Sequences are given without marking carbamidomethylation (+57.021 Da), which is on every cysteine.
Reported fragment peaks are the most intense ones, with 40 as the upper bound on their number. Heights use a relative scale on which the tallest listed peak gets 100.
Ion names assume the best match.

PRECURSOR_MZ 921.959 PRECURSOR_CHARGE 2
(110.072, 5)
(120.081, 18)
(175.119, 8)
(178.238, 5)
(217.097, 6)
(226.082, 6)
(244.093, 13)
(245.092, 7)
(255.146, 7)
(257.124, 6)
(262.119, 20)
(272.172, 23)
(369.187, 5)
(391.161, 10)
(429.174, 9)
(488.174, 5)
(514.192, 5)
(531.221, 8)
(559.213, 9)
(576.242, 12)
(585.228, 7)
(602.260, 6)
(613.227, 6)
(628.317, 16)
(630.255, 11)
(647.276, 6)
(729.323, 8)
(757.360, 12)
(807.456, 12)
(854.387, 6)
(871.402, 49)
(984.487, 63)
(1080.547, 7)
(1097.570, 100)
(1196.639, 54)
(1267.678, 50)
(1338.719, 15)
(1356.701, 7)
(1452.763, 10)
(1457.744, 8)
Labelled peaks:
y1 +R	175.119
y2 +P	272.172
y5 +QNN	628.317
y6 +E	757.360
y7 +N	871.402
y8 +I	984.487
y9 +I	1097.570
y10 +V	1196.639
y11 +A	1267.678
y12 +A	1338.719
y13 +N	1452.763
b2 +FN	262.119
b3 +E	391.161
b5 +NA	576.242
b6 +A	647.276
y2-NH3	255.146
y3-NH3	369.187
y9-NH3	1080.547
b2-NH3	245.092
b4-NH3	488.174
b5-NH3	559.213
b6-NH3	630.255
b7-NH3	729.323
internal NE-H2O	226.082
internal NE	244.093
internal NAA	257.124
internal NENA	429.174
imm. F	120.081
Peptide: FNENAAVIINEQNNPR
Chance of being right: 0.99
Modifications: none
Chemical formula: C78H123N25O27
Calculated mass: 1841.9020 Da
Matched intensity: 87%
Cleavages seen: 12 of 15
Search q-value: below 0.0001
Source protein: Large ribosomal subunit protein uL14 (rplN, Q2RFQ7)
Position in protein: 79-94
Species: Moorella thermoacetica
Neutral mass: 1841.903 Da
Residues the ladder does not order: F1-N2, Q12-N14

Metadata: This sample is of Moorella thermoacetica ATCC 39073 origin. The sample: strain: ATCC 39073. Proteins were subjected to digestion with trypsin. Which instrument and fragmentation? Orbitrap Fusion Lumos and HCD.